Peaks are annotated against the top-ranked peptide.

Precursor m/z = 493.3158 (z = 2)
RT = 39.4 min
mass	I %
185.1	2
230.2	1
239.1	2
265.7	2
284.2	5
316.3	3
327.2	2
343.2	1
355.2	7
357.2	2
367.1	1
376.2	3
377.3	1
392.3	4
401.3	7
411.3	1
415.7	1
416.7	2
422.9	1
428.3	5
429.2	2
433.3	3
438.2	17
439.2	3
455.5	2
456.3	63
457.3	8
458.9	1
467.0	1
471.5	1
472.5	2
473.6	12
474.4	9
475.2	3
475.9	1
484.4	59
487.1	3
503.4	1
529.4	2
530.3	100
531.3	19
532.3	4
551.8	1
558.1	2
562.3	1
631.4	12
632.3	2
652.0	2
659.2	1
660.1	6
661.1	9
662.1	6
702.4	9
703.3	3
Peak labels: 284.2: b_3, 316.3: y_4++, 355.2: b_4, 376.2: y_1, 401.3: y_6++, 428.3: a_5, 433.3: y_2, 438.2: b_5-H2O, 439.2: b_5-H2O isotope, 456.3: b_5, 457.3: b_5 isotope, 484.4: precursor-H2O++, 530.3: y_3, 531.3: y_3 isotope, 631.4: y_4, 632.3: y_4 isotope, 702.4: y_5, 703.3: y_5 isotope
Interpretation: ALVATPGK(+229.16), probability 99%
Theoretical neutral mass: 984.6171 Da | Precursor mass error: -0.0 ppm | Explained intensity: 77% | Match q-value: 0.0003 | From protein: Nucleolin (NCL, P19338) | Protein's organism: Homo sapiens | Order taken from the database: A1-L2

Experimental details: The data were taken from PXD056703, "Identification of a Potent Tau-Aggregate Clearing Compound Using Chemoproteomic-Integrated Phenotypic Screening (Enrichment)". The sample analysed here came from Homo sapiens. Sample details: strain: SH-SY5Y; material: cell lysate; extract: streptavidin enrichment of probe-labelled proteins. Proteins were subjected to digestion with trypsin. The spectra come from Orbitrap Fusion Lumos, and fragmentation was by CID. Fragment tolerance: 0.5 m/z.